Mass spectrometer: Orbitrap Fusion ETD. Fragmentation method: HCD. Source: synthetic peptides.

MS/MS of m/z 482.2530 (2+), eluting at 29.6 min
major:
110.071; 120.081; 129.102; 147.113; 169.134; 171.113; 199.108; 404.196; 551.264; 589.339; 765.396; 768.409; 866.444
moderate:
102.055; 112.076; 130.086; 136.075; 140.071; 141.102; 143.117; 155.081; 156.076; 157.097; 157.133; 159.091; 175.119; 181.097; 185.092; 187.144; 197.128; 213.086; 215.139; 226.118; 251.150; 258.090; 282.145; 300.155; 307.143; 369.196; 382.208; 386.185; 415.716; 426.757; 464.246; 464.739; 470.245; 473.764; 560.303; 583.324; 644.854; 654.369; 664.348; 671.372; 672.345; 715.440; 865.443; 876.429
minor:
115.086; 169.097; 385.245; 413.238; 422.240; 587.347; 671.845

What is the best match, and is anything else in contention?
PTTIFPC(+57.02)K
Assignment confidence: confident

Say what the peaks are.
120.081 [Imm-F] | 129.102 [y1-H2O] | 130.086 [y1-NH3] | 147.113 [y1] | 171.113 [a2] | 181.097 [b2-H2O] | 187.144 [internal TI-CO] | 197.128 [internal TI-H2O] | 199.108 [b2] | 215.139 [internal TI] | 258.090 [internal PC(+57.02)] | 282.145 [b3-H2O] | 300.155 [b3] | 307.143 [y2] | 385.245 [a4] | 386.185 [y3-H2O] | 404.196 [y3] | 413.238 [b4] | 551.264 [y4] | 560.303 [b5] | 664.348 [y5] | 765.396 [y6] | 866.444 [y7]

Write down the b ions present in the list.
b2, b3, b4 and b5.